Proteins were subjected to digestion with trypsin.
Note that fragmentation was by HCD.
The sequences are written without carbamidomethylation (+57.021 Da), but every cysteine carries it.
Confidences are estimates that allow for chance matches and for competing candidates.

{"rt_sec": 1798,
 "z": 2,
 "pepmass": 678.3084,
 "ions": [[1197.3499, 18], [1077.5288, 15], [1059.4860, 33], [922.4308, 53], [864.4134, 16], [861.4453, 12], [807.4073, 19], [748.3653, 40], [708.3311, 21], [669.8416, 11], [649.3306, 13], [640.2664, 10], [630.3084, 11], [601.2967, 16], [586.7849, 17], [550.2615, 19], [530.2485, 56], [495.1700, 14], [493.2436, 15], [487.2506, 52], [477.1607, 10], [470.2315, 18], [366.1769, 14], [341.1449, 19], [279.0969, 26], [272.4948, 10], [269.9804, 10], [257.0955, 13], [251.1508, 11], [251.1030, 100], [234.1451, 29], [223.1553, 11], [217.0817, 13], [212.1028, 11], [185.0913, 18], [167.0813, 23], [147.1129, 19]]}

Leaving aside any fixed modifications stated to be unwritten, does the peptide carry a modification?
None.

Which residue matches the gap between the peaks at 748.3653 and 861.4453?
The match is leucine or isoleucine (L/I): gap 113.0800, residue mass 113.0841.

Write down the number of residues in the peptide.
It has 11 residues.

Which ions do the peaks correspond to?
y1 at 147.11, internal-NP at 212.10, internal-DT at 217.08, a2 at 251.10, b2 at 279.10, internal-PNE at 341.14, y6-NH3 2+ at 366.18, y4-NH3 at 470.23, b4-H2O at 477.16, y4 at 487.25, b4 at 495.17, y9-H2O 2+ at 530.25, y5 at 601.30, y6 at 748.37, y7 at 861.45, y9 at 1077.53

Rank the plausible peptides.
DYDTIFNPNEK
Confidence: very high, 99%
Close rivals: none in contention

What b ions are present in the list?
b2 and b4.

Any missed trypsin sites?
None.

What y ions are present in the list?
y1, y4, y5, y6, y7 and y9.

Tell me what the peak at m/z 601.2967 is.
The peak at m/z 601.2967 is the ion y5, which here means the last 5 residues (NPNEK), charge 1+.